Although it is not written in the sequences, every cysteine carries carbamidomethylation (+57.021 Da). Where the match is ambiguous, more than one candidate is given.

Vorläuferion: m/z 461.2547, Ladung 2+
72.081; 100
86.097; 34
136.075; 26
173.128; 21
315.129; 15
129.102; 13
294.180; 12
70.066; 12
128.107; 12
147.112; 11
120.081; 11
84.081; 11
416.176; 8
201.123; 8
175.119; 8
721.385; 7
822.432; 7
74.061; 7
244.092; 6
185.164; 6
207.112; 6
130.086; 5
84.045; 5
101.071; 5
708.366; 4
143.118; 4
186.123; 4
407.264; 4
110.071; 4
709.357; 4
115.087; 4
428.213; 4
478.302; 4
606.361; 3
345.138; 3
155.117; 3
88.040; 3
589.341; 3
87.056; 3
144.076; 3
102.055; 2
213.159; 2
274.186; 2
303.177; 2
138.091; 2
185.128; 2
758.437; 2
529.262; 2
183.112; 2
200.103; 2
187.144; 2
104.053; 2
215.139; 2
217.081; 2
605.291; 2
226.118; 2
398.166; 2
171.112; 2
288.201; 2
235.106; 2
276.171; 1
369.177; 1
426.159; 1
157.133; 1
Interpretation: VTDQAIFK - very strong, 99%
Mass error: -2.0 ppm
Intensity explained: 70%
Bond coverage: 7 of 7
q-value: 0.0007
Protein match: NADH-ubiquinone oxidoreductase chain 6 (nad6, F1DGM1)
Residues: 182-189
Species: Phaeodactylum tricornutum
Annotation:
mz,ion
147.112,y1+
294.180,y2+
407.264,y3+
478.302,y4+
606.361,y5+
721.385,y6+
822.432,y7+
201.123,b2+
129.102,y1-H2O+
130.086,y1-NH3+
276.171,y2-H2O+
183.112,b2-H2O+
173.128,a2+
157.133,internal AI-CO
185.128,internal AI
200.103,internal QA
217.081,internal TD
244.092,internal DQ
315.129,internal DQA
345.138,internal TDQ
416.176,internal TDQA
428.213,internal DQAI
72.081,immonium V
74.061,immonium T
84.045,immonium Q-NH3
84.081,immonium K-NH3
86.097,immonium L/I
88.040,immonium D
101.071,immonium Q
120.081,immonium F

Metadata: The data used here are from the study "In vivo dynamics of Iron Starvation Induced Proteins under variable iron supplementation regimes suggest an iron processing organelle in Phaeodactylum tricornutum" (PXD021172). Organism(s): Phaeodactylum tricornutum. Recorded for this sample: material: cells. Enzymatic digestion was performed using trypsin. Acquisition instrument: Q Exactive Plus.